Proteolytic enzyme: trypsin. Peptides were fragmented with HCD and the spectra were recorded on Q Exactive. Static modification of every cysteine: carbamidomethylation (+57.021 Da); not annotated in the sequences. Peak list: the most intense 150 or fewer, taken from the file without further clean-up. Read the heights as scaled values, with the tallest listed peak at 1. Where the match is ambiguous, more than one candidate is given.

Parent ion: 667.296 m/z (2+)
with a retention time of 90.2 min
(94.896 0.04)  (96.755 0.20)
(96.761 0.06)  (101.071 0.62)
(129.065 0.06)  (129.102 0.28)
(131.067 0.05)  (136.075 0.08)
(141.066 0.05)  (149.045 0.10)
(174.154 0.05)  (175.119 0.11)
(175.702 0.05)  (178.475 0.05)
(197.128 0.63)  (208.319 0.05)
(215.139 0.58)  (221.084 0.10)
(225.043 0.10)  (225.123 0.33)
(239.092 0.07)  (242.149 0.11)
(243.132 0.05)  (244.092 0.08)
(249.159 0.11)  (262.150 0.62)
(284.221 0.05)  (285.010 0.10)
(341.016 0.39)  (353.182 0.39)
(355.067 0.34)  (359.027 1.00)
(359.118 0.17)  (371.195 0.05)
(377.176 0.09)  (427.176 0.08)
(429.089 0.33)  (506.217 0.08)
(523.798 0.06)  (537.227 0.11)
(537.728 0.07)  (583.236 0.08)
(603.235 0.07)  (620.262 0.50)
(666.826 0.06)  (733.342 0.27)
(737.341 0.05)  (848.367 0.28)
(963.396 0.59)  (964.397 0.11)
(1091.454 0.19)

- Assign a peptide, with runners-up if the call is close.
  1. ELQDDINEDSR - 0.99

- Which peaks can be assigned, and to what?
  175.12: y1 +R
262.15: y2 +S
377.18: y3 +D
506.22: y4 +E
620.26: y5 +N
733.34: y6 +I
848.37: y7 +D
963.40: y8 +D
1091.45: y9 +Q
243.13: b2 +EL
371.20: b3 +Q
603.24: y5-NH3
537.23: y9-H2O^2
225.12: b2-H2O
353.18: b3-H2O
583.24: b5-H2O
215.14: a2
242.15: int LQ
244.09: int QD
359.12: int QDD
101.07: Q immonium
537.73: y9-H2O^2 iso1
964.40: y8 iso1

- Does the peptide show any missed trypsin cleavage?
  Missed cleavages: none.

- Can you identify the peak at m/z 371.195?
  Assignment for m/z 371.195: b3, i.e. the first 3 residues (ELQ), charge 1+.

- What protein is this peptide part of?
  Uncharacterized protein (TRIADDRAFT_60038, B3S747, Trichoplax adhaerens), residues 50 to 60.

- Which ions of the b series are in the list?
  b2 and b3.